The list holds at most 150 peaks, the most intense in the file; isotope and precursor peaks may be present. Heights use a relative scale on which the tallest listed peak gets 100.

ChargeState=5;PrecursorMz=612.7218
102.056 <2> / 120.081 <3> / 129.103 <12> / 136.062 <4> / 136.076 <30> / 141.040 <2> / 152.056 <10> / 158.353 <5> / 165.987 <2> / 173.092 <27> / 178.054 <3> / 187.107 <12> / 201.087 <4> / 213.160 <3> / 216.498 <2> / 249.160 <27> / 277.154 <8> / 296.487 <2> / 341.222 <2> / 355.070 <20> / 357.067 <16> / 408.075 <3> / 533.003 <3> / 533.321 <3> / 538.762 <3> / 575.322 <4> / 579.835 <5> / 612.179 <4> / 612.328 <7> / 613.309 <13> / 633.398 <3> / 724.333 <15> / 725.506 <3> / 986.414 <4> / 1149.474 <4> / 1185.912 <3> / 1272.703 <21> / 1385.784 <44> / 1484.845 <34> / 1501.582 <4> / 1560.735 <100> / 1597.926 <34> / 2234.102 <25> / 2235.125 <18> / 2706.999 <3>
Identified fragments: 102.056: immonium E, 136.076: immonium Y, 173.092: a2, 201.087: b2, 533.321: y15+++, 575.322: y5, 579.835: y11++, 1272.703: y12, 1385.784: y13, 1484.845: y14, 1597.926: y15
Possible sequences:
1. AEYTPHVDTGDYIIVLNADKVAVTGNKR, 90%
Modified residues: none
Molecular formula: C135H215N37O44
Calculated mass: 3058.5724 Da
Share of listed intensity explained: 37%
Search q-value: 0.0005
Protein: Large ribosomal subunit protein uL13 (rplM, P0AA12)
Location: 42-69
Organism: Escherichia coli
Order not fixed by the main ion series: A1-E2, Y3-I13, A18-V23, T24-R28

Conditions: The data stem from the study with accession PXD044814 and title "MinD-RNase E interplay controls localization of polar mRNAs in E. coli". The origin of the sample is Escherichia coli. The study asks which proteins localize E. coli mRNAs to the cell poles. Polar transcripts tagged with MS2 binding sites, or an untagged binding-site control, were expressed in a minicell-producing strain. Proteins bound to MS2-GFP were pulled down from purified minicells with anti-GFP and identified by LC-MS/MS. Experimental condition: strain: chi1488 (minicell-producing); material: minicells (cell poles); extract: anti-GFP pull-down of MS2-GFP-bound RNA, on-bead tryptic digest. The proteins had been digested by trypsin. The spectra were recorded on Q Exactive Plus. Charge deconvolution was applied to those fragments whose charge was readable.